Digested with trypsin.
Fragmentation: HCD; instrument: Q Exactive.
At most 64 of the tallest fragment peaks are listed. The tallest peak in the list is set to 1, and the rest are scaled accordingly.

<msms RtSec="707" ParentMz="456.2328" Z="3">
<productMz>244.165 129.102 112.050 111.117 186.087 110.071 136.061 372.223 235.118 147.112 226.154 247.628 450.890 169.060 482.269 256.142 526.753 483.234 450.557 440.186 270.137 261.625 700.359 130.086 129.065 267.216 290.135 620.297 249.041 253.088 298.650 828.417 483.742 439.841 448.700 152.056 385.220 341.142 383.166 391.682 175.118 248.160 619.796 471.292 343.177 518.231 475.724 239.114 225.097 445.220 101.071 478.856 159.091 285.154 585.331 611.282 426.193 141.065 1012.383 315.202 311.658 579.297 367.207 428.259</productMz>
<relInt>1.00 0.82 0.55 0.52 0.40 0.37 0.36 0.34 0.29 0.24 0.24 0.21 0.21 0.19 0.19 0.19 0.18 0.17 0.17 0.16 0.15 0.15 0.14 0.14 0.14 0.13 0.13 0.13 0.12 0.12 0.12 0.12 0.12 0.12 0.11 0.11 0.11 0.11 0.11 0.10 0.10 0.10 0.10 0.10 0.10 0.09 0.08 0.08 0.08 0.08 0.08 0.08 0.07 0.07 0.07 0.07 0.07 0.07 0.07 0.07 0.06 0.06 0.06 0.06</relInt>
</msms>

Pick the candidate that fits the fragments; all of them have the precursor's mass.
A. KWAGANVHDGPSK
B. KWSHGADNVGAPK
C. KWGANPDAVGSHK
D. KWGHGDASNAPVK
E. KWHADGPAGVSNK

Best fit: B

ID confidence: 0.99
Annotated peaks:
101.071,internal-GA-CO
110.071,imm(H)
129.065,internal-GA
129.102,y1-H2O
130.086,y1-NH3
147.112,y1
159.091,imm(W)
225.097,internal-SH
226.154,y2-H2O
244.165,y2
261.625,b4-NH3^2+
270.137,b4^2+
290.135,b5-NH3^2+
298.650,b5^2+
315.202,y3
372.223,y4
383.166,b7-NH3^2+
391.682,b7^2+
440.186,b8-NH3^2+
448.700,b8^2+
450.557,prec-NH3^3+
450.890,prec-NH3^3+ isotope
471.292,y5
518.231,b10-NH3^2+
526.753,b10^2+
585.331,y6
611.282,y12-NH3^2+
619.796,y12^2+
620.297,y12^2+ isotope
700.359,y7
828.417,y9